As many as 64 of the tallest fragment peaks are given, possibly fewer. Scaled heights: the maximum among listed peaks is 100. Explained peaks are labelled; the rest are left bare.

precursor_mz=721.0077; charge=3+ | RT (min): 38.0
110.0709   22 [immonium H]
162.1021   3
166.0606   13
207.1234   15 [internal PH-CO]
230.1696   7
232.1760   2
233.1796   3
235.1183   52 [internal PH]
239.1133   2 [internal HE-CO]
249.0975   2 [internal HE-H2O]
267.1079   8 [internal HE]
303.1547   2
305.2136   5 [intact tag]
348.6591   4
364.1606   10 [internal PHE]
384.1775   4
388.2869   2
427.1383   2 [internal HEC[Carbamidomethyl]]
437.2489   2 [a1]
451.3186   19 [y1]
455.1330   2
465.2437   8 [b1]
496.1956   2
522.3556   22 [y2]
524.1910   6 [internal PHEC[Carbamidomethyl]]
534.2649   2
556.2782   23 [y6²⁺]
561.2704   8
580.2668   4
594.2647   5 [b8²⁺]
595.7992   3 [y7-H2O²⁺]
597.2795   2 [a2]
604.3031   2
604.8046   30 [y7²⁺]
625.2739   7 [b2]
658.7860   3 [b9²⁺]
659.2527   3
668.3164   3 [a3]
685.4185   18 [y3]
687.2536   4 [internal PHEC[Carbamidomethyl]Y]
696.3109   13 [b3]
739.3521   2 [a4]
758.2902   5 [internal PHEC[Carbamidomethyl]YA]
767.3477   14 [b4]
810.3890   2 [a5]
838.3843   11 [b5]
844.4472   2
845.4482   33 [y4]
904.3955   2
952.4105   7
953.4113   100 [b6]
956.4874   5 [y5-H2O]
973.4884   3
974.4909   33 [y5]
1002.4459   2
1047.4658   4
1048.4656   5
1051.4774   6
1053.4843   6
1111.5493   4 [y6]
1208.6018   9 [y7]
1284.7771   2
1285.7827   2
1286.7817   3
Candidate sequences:
1. [TMTpro]-C[Carbamidomethyl]C[Carbamidomethyl]AAADPHEC[Carbamidomethyl]YAK[TMTpro]: 99%
Modifications: a TMTpro tag on the N-terminus, carbamidomethylation on C1, carbamidomethylation on C2, carbamidomethylation on C10 and a TMTpro tag on K13; Formula: C78[13C]14H143N21[15N]4O28S3; Mass error: -1.6 ppm; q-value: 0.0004; Taxon: Homo sapiens; Observed mass: 2160.001 Da; Residues the ladder does not order: none

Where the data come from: The sample is from Homo sapiens. Digestion protease: trypsin. The fragmentation method was HCD, and the measurements were made on Orbitrap Exploris 480.